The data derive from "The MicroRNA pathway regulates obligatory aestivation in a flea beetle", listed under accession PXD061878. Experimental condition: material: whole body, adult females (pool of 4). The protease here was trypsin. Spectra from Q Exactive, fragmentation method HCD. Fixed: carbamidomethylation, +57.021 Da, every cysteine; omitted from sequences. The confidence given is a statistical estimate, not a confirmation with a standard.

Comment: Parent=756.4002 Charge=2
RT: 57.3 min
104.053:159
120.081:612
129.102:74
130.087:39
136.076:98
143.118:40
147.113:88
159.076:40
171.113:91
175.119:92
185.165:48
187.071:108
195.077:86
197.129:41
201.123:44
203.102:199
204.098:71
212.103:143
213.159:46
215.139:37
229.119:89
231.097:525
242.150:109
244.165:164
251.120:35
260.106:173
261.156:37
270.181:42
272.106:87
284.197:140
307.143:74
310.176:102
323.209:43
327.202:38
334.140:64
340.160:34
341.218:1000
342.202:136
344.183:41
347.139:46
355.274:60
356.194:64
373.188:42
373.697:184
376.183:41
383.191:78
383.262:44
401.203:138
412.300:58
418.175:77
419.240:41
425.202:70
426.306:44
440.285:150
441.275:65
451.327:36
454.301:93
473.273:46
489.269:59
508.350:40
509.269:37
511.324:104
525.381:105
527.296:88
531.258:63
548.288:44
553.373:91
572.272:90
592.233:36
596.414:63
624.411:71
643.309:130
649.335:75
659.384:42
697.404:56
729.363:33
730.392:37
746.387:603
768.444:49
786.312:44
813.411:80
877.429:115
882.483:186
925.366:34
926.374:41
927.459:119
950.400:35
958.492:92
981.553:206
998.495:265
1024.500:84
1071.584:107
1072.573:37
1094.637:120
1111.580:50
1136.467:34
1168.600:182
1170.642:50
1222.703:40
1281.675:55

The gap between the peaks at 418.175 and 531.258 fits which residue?
Difference 113.083, in line with leucine or isoleucine (L/I) (residue mass 113.084).

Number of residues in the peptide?
The peptide has 14 residues.

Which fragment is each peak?
147.113: y1
244.165: y2
341.218: y3
527.296: y4
697.404: y6
768.444: y7
882.483: y8
981.553: y9
1094.637: y10
1222.703: y11
159.076: b2
418.175: b4
531.258: b5
129.102: y1-H2O
130.087: y1-NH3
323.209: y3-H2O
272.106: b3-H2O
242.150: int. AGL
327.202: int. LVN
347.139: int. SMQ
356.194: int. NAGL
373.188: int. MQL
104.053: imm(M)

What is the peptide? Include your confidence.
1. ASMQLVNAGLWPPK: 0.90